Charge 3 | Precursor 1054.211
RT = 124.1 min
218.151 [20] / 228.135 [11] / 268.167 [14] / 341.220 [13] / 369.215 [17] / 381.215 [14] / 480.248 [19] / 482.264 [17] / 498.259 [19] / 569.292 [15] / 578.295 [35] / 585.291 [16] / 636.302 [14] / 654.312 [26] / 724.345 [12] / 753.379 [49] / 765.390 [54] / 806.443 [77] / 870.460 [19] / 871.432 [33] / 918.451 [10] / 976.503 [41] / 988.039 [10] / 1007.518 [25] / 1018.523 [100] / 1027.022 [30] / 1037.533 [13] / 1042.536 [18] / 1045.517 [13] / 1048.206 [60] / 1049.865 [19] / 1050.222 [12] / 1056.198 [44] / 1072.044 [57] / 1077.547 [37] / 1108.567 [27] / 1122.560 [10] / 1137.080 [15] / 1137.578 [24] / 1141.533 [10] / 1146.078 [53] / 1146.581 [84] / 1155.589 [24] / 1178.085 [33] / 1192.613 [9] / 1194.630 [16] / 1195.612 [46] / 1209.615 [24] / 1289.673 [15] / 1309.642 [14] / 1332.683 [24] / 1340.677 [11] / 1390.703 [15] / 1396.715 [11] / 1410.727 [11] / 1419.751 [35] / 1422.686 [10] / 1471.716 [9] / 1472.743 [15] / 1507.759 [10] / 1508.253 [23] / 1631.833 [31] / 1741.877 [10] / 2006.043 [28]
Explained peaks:
218.151,y2
228.135,int(NL)
268.167,b3
341.220,a4
369.215,b4
381.215,y3
480.248,b5-H2O
482.264,y4
498.259,b5
569.292,y10-H2O++
578.295,y10++
585.291,b6
654.312,b7-H2O
753.379,b8-H2O
765.390,y14++
806.443,y7
870.460,b9
871.432,y16++
976.503,y18++
1007.518,b10
1018.523,y9
1027.022,y19++
1048.206,parent-H2O+++
1072.044,b21++
1077.547,y20++
1108.567,b11
1137.080,y21-H2O++
1137.578,y10-H2O
1146.078,y21++
1146.581,y21++ isotope
1155.589,y10
1178.085,b23++
1195.612,y22++
1209.615,b12
1390.703,b27++
1396.715,y26++
1419.751,b14
1507.759,b29++
1508.253,b29++ isotope
1631.833,b16
1741.877,y16
2006.043,b20
Ranking:
- [Delta:H(2)C(2)]-LGATESSVVHTTPLPDFGGLHPDPNLTYAK 0.40
- other 0.60
Precursor neutral mass: 3159.611 Da

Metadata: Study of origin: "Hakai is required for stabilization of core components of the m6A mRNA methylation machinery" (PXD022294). The sample was prepared from Drosophila melanogaster. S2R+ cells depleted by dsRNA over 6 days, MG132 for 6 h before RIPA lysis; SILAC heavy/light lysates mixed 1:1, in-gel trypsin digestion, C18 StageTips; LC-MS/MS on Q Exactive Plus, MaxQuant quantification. Sample conditions: strain: S2R+; material: cells; silac mix: Hakai knockdown (heavy) vs lacZ control knockdown (light), forward. Digestion enzyme: trypsin. Instrument used: Q Exactive Plus. Fragmentation used: HCD.